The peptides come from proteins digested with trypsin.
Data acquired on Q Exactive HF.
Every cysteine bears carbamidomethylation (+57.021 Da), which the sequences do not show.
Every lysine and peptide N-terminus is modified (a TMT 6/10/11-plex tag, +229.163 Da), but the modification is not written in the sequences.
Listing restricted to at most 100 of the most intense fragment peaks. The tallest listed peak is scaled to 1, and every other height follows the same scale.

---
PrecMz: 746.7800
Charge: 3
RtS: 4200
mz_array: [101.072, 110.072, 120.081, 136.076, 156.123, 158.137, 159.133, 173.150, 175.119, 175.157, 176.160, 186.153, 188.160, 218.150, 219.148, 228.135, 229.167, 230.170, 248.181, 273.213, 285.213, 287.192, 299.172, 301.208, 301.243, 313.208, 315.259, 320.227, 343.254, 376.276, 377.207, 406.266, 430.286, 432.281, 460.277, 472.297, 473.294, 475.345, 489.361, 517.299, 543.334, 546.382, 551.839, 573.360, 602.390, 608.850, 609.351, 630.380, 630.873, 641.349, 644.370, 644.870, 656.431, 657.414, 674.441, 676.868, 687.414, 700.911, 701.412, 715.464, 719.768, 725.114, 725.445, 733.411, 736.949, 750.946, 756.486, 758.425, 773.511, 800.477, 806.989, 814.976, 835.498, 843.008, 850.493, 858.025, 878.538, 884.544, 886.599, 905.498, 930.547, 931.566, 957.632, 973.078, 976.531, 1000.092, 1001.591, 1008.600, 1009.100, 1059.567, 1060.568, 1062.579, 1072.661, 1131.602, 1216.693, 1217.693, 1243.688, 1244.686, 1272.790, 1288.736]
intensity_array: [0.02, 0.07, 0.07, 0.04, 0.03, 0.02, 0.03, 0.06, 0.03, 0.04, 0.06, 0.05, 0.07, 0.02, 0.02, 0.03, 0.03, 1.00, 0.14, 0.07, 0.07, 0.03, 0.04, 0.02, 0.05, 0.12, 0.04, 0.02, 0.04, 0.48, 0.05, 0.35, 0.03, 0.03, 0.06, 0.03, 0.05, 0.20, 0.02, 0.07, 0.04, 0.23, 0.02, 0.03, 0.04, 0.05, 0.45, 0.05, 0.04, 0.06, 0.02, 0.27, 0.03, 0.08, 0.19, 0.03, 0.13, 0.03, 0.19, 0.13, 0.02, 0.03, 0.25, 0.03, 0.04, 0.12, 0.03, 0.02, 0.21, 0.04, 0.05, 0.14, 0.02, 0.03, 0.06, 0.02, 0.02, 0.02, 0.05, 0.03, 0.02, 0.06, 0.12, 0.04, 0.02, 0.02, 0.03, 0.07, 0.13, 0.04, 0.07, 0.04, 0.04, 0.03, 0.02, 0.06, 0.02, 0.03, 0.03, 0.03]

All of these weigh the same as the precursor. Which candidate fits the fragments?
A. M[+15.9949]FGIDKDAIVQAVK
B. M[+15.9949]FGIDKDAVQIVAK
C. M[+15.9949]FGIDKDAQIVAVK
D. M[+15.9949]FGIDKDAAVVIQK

A, namely M[+15.9949]FGIDKDAIVQAVK.

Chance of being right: 0.99
Annotated peaks: whole tag at 230.170, y1 at 376.276, prec-CH4SO^3+ at 725.445, y3 at 546.382, y5 at 773.511, y2 at 475.345, y4 at 674.441, y9^2+ at 715.464, y7 at 957.632, y4-NH3 at 657.414, b3-CH4SO at 517.299, imm. F at 120.081, b2-CH4SO at 460.277, y13^2+ at 931.566, b7-CH4SO at 1217.693, b7^2+ at 641.349, b1 at 377.207, y6 at 886.599, b4-CH4SO at 630.380, y8 at 1072.661, int. VQA at 299.172, y4-H2O at 656.431, y5-NH3 at 756.486, b8-CH4SO at 1288.736, b9^2+ at 733.411, b8^2+ at 676.868, imm. Q at 101.072, y12^2+ at 858.025